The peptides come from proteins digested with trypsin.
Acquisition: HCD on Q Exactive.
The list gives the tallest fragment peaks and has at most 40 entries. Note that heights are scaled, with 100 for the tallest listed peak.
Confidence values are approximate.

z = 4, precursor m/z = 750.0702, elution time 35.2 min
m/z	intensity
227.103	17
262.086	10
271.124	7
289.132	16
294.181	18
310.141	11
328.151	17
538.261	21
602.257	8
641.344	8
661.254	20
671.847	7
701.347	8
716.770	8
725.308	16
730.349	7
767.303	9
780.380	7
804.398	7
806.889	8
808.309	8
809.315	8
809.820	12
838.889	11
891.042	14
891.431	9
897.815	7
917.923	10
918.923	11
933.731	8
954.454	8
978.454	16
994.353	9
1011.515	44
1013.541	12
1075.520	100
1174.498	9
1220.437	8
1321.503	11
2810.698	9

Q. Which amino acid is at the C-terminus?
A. That is lysine (K).

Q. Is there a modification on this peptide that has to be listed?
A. Yes. To report: carbamidomethylation on C5, carbamidomethylation on C6, carbamidomethylation on C16 and oxidation on M24.

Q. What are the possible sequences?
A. TPEYC[Carbamidomethyl]C[Carbamidomethyl]SGAHGTPDTC[Carbamidomethyl]KPSSYSLM[Oxidation]FK, 0.99

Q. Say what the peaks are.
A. internal PE 227.103; internal TC[Carbamidomethyl] 262.086; internal C[Carbamidomethyl]K 289.132; y2 294.181; b3-H2O 310.141; b3 328.151; y9^2 538.261; y5 641.344; b12^2 661.254; b14^2 767.303; y6 804.398; y14-CH4SO^2 806.889; y14^2 838.889; y7 891.431; b16^2 897.815; y16^2 917.923; y24^3 933.731; y8 978.454; y9-CH4SO 1011.515; y9 1075.520; b11 1220.437; b12 1321.503